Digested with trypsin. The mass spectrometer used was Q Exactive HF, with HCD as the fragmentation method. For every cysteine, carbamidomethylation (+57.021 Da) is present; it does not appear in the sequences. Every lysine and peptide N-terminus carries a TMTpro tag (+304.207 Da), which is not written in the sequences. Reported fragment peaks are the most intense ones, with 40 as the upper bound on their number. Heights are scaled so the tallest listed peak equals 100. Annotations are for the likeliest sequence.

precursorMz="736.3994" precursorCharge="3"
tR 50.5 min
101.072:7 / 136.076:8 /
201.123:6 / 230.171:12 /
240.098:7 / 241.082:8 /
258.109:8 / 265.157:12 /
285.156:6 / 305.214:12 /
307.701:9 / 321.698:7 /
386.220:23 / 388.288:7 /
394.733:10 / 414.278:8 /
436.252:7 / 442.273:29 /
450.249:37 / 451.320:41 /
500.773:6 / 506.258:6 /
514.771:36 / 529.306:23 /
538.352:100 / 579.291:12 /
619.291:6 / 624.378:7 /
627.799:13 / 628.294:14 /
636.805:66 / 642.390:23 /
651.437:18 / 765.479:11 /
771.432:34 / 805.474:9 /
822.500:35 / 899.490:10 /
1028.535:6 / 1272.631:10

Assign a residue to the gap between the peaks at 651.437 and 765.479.
A gap of 114.042 fits asparagine (N), residue mass 114.043.

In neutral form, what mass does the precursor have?
Computed: 2206.176 Da. Method: (m/z − 1.00728) × 3.

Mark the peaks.
y(1) at 451.320 | y(2) at 538.352 | y(3) at 651.437 | y(4) at 765.479 | y(5) at 822.500 | b(1) at 442.273 | b(2) at 529.306 | b(2)^2 at 265.157 | b(3) at 642.390 | b(3)^2 at 321.698 | b(4) at 771.432 | b(4)^2 at 386.220 | b(5) at 899.490 | b(5)^2 at 450.249 | b(6) at 1028.535 | b(6)^2 at 514.771 | b(7)^2 at 579.291 | b(8)^2 at 636.805 | y(5)-NH3 at 805.474 | b(3)-H2O at 624.378 | b(6)-NH3^2 at 506.258 | b(8)-H2O^2 at 627.799 | b(8)-NH3^2 at 628.294 | a(1) at 414.278 | int SL at 201.123 | int EQ-H2O at 240.098 | int EQ at 258.109 | int IGN at 285.156 | Imm-Q at 101.072 | intact tag at 305.214

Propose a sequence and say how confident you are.
HSLEQEEDIGNISK (confidence 0.99)

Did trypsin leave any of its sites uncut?
Missed sites: 0.

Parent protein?
Similarity to heat shock protein (Q9FND5), residues 161 to 174 (other genes whose proteins hold it: 6).

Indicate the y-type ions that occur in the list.
y1, y2, y3, y4 and y5.